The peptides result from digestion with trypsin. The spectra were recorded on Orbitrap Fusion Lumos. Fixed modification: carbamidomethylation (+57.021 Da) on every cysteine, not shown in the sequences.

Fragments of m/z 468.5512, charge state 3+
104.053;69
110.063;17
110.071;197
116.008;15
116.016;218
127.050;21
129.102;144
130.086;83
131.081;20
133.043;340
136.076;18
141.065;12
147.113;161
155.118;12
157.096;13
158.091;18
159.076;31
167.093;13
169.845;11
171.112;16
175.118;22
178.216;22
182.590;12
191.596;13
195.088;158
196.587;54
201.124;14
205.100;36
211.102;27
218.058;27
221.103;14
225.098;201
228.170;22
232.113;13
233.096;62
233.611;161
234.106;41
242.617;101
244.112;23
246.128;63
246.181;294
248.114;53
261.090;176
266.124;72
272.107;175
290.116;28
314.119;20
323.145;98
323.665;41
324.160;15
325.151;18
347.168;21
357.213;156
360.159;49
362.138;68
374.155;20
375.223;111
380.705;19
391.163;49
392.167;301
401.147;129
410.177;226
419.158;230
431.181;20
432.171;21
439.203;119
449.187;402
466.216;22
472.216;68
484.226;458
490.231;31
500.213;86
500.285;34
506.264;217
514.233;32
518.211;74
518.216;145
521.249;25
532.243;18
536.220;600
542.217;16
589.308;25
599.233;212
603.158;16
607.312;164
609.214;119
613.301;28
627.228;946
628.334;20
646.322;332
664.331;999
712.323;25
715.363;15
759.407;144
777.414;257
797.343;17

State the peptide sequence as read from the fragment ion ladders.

The precursor is at m/z 468.5512, its charge is 3+, and its neutral mass is 1402.632 Da.

y-ion series, C-terminus onward, starting at 19.018 (water plus a proton):
y1 147.113: +128.095 = K
y2 246.181: +99.068 = V
y3 375.223: +129.042 = E
y4 506.264: +131.041 = M
y5 607.312: +101.048 = T
y6 664.331: +57.019 = G
y7 777.414: +113.083 = L/I
From the last y ion up to MH+: 626.23 = a gap that this step does not resolve

Starting from a proton (1.007), the b series reads from the N-terminus:
b2 195.088: +194.081 = possibly G + H
b3 266.124: +71.036 = A
b4 323.145: +57.021 = G
b5 410.177: +87.032 = S
b7 627.228: +217.051 = possibly C(+57.02) + G

These singly charged ions give only part of the sequence: [194.081 Da]AGS[217.051 Da]LGTMEVK. L is written for L/I.

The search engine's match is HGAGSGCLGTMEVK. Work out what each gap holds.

The gap of 194.081 is HG, calculated 194.080.
The gap of 217.051 is GC[+57.0215], calculated 217.052.
Peptide mass: 1402.633 Da (calculated).

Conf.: 99%
Peak assignments: 104.053 (immonium M), 110.071 (immonium H), 129.102 (y1-H2O), 130.086 (y1-NH3), 131.081 (internal GT-CO), 133.043 (immonium C(cam)), 141.065 (internal GT-H2O), 147.113 (y1), 159.076 (internal GT), 167.093 (a2), 171.112 (internal LG), 195.088 (b2), 196.587 (b5-H2O 2+), 205.100 (internal TM-CO), 218.058 (internal GC), 225.098 (b6-H2O 2+), 228.170 (y2-H2O), 233.096 (internal TM), 234.106 (b6 2+), 246.181 (y2), 248.114 (b3-H2O), 261.090 (internal ME), 266.124 (b3), 272.107 (internal GTM-H2O), 290.116 (internal GTM), 314.119 (b7 2+), 323.145 (b4), 323.665 (y6-H2O 2+), 324.160 (y6-NH3 2+), 357.213 (y3-H2O), 360.159 (internal MEV), 362.138 (internal TME), 375.223 (y3), 392.167 (b5-H2O), 410.177 (b5), 419.158 (internal GTME), 449.187 (b6-H2O), 506.264 (y4), 532.243 (y10-H2O 2+), 599.233 (a7), 607.312 (y5), 609.214 (b7-H2O), 627.228 (b7), 646.322 (y6-H2O), 664.331 (y6), 759.407 (y7-H2O), 777.414 (y7)